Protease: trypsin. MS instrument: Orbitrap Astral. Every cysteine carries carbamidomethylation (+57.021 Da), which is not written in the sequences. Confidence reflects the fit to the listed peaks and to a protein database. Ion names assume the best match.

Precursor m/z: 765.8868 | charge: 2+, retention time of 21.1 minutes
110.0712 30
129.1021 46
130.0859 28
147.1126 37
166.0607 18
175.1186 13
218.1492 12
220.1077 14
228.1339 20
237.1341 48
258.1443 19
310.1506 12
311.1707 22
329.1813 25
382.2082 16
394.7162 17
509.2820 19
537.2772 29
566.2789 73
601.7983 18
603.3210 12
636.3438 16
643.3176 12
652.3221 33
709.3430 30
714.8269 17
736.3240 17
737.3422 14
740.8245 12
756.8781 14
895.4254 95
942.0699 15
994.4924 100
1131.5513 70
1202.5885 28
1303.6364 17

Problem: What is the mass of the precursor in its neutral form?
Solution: First m/z − 1.00728, then × 2: 1529.759 Da.

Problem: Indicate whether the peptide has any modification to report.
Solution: No, nothing to report.

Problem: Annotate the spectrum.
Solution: 110.07 = imm. H | 175.12 = y(1) | 228.13 = b(2) | 237.13 = internal-HV | 310.15 = internal-TAH | 311.17 = b(3)-H2O | 329.18 = b(3) | 382.21 = b(4)-H2O | 509.28 = a(5) | 537.28 = b(5) | 566.28 = y(9)^2 | 601.80 = y(10)^2 | 603.32 = y(5) | 636.34 = b(6) | 643.32 = y(11)-H2O^2 | 652.32 = y(11)^2 | 709.34 = y(12)^2 | 756.88 = parent-H2O^2 | 895.43 = y(7) | 994.49 = y(8) | 1131.55 = y(9) | 1202.59 = y(10) | 1303.64 = y(11)

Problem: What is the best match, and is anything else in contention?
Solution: INTAHVEYNSNIR [very strong, 99%]

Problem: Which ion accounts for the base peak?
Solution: Ion: y(8). m/z: 994.4924. Corresponds to the last 8 residues (VEYNSNIR), charge 1+.

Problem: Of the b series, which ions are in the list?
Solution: b2, b3, b5 and b6.

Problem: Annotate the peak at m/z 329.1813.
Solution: Identity of m/z 329.1813: b(3) - the first 3 residues (INT), charge 1+.